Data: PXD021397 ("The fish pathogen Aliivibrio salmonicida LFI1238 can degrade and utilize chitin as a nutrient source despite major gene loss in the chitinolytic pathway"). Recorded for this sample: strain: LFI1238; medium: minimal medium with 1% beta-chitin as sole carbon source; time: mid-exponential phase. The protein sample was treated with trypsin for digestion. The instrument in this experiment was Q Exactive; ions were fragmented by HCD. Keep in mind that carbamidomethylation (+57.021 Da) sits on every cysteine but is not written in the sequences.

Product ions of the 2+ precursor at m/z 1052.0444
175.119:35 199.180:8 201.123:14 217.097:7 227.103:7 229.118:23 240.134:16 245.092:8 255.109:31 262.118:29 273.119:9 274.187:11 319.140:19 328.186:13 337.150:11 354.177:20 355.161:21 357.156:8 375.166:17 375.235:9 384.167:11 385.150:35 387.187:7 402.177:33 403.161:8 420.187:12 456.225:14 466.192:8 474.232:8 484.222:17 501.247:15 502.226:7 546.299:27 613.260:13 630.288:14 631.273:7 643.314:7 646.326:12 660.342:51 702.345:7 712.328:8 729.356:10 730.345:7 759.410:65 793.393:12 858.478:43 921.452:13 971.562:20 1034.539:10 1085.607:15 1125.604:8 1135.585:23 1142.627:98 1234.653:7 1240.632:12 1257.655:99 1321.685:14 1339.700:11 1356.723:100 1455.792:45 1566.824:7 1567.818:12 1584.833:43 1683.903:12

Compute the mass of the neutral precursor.
Neutral mass = 2 × (m/z − 1.00728) = 2102.074 Da.

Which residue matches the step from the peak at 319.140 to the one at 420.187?
They sit 101.047 apart, and that matches threonine (T) (residue mass 101.048).

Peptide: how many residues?
20 amino acid residues.

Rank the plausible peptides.
FNGTVEVVDGNLVVNGNTVR
P(correct): 99%

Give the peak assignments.
ion	m/z
y1 +R	175.119
y2 +V	274.187
y3 +T	375.235
y5 +GN	546.299
y6 +N	660.342
y7 +V	759.410
y8 +V	858.478
y9 +L	971.562
y10 +N	1085.607
y11 +G	1142.627
y12 +D	1257.655
y13 +V	1356.723
y14 +V	1455.792
y15 +E	1584.833
y16 +V	1683.903
b2 +FN	262.118
b3 +G	319.140
b4 +T	420.187
y6-NH3	643.314
y11-NH3	1125.604
y12-NH3	1240.632
y13-NH3	1339.700
y15-H2O	1566.824
y15-NH3	1567.818
b2-NH3	245.092
b4-H2O	402.177
b4-NH3	403.161
b5-H2O	501.247
b5-NH3	502.226
b6-H2O	630.288
b6-NH3	631.273
b7-H2O	729.356
b7-NH3	730.345
internal TV	201.123
internal VE	229.118
internal NGT-H2O	255.109
internal NGT	273.119
internal VEV	328.186
internal GTVE	387.187

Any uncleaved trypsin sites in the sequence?
Missed sites: 0.